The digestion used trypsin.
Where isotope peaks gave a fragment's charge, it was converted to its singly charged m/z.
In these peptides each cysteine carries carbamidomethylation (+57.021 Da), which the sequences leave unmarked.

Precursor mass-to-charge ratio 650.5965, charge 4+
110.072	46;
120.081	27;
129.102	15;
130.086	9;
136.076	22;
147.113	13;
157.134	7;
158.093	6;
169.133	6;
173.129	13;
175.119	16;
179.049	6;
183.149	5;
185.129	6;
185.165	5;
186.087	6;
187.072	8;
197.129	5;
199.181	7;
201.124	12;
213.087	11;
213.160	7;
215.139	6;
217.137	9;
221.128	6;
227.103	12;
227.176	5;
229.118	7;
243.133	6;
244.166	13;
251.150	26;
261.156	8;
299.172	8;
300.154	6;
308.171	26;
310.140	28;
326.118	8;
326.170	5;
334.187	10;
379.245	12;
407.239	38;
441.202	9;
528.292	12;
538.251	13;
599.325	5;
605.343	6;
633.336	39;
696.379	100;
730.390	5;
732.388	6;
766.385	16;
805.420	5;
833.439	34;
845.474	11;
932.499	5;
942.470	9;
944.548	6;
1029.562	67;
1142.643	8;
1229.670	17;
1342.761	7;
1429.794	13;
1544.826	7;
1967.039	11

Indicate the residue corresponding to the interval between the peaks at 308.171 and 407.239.
Difference 99.068, in line with valine (V) (residue mass 99.068).

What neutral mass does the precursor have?
2598.357 Da, the result of (m/z minus 1.00728) times 4.

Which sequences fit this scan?
LHGVPEPPDLDSLSLPVHPAPQQR
Conf.: 99%

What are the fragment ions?
175.119 [y1], 528.292 [y4], 599.325 [y5], 696.379 [y6], 833.439 [y7], 932.499 [y8], 1029.562 [y9], 1142.643 [y10], 1229.670 [y11], 1342.761 [y12], 1429.794 [y13], 1544.826 [y14], 1967.039 [y18], 251.150 [b2], 308.171 [b3], 407.239 [b4], 633.336 [b6], 730.390 [b7], 942.470 [b9], 158.093 [y1-17], 379.245 [a4], 605.343 [a6], 169.133 [int(VP-28)], 173.129 [int(SL-28)], 197.129 [int(VP)], 201.124 [int(SL)], 213.087 [int(PD)], 227.103 [int(PE)], 229.118 [int(DL)], 310.140 [int(PPD)], 326.170 [int(VPE)], 334.187 [int(PVH)], 538.251 [int(PPDLD)], 110.072 [H immonium]

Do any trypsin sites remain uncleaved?
None were missed.

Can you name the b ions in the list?
b2, b3, b4, b6, b7 and b9.

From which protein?
SFRICE_002237 (LOC118274076, A0A2H1VVV2, Spodoptera frugiperda), residues 104 to 127; it is shared, with other genes numbering 1.

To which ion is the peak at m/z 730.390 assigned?
That peak, m/z 730.390, is b7: the first 7 residues (LHGVPEP), charge 1+.